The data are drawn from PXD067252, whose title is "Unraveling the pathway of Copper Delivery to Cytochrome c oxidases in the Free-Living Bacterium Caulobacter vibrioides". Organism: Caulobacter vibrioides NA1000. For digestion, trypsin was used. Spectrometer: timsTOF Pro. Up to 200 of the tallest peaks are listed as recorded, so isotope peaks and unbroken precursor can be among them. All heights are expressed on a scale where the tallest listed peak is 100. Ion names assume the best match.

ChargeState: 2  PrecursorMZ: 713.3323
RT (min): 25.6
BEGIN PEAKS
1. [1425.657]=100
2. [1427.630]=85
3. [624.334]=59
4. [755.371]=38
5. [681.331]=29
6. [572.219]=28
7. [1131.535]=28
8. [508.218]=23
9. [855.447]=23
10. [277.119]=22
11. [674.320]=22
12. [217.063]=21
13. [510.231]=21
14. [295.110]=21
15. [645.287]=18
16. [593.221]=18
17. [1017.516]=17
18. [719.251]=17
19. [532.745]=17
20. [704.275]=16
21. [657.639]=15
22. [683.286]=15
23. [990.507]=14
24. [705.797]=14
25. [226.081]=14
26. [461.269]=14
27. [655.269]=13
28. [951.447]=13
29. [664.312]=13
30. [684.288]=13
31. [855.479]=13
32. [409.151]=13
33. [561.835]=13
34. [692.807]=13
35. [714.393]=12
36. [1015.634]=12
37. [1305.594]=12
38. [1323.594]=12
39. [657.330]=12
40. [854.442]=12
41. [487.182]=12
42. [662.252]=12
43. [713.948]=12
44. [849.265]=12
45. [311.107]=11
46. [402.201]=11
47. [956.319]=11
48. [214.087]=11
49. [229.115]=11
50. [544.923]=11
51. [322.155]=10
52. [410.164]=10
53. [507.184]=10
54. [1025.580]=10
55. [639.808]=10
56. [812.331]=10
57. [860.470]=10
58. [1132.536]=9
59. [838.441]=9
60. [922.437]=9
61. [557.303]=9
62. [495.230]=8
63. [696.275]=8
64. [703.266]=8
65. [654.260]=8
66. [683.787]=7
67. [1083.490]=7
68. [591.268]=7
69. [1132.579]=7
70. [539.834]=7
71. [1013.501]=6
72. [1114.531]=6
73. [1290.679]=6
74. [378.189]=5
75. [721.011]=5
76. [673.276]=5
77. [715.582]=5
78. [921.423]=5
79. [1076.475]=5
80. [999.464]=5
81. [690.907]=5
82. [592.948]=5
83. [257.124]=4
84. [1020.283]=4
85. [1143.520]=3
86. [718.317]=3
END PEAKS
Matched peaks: 1425.657 [prec]; 624.334 [y5]; 755.371 [y6]; 681.331 [prec-CH4SO^2]; 572.219 [b4]; 1131.535 [y9]; 508.218 [b4-CH4SO]; 295.110 [b2]; 1017.516 [y8]; 461.269 [y4]; 409.151 [b3]; 854.442 [y7]; 639.808 [y10^2]; 1132.536 [y9 M+1]; 654.260 [b5-NH3]; 1114.531 [y9-NH3]; 378.189 [y6^2]
Possible sequences:
  FM(+15.99)NYVMYEGKK | 0.99
Mods: oxidation on M2 | Calculated mass: 1424.6468 Da | Error: +2.2 ppm | Backbone bonds with an ion: 7 of 10 | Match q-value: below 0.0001 | From protein: Small ribosomal subunit protein uS7 (rpsG, B8H415) | Position in protein: 26-36 | Species: Caulobacter vibrioides | Measured neutral mass: 1424.650 Da